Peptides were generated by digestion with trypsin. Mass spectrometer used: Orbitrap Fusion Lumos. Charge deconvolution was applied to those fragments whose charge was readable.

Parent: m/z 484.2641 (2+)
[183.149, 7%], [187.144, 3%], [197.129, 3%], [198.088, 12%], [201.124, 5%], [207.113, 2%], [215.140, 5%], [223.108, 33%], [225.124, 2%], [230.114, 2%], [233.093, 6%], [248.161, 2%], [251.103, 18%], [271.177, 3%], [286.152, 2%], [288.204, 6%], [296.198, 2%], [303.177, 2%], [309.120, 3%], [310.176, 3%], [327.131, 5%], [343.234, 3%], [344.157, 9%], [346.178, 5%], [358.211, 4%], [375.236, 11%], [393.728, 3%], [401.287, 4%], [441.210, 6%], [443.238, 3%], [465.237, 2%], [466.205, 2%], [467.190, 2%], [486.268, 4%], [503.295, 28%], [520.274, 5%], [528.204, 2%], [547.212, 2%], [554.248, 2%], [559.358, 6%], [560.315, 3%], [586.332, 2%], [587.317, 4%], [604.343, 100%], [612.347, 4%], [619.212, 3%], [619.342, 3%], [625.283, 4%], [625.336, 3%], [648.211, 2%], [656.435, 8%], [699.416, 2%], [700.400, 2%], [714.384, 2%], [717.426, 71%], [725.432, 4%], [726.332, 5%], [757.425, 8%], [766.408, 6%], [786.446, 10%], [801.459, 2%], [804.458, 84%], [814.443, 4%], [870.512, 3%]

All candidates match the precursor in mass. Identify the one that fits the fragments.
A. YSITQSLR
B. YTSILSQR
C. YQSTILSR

Choice A (YSITQSLR).

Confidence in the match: near certain, 99%
Peak identities: y2 (288.204), y3 (375.236), y4 (503.295), y5 (604.343), y6 (717.426), y7 (804.458), b2 (251.103), b4 (465.237), y2-17 (271.177), y3-17 (358.211), y4-17 (486.268), y5-18 (586.332), y5-17 (587.317), y6-18 (699.416), y6-17 (700.400), y7-18 (786.446), y7-18^2+ (393.728), b2-18 (233.093), b3-18 (346.178), a2 (223.108), int IT-28 (187.144), int IT-18 (197.129), int SI (201.124), int IT (215.140), int TQ (230.114)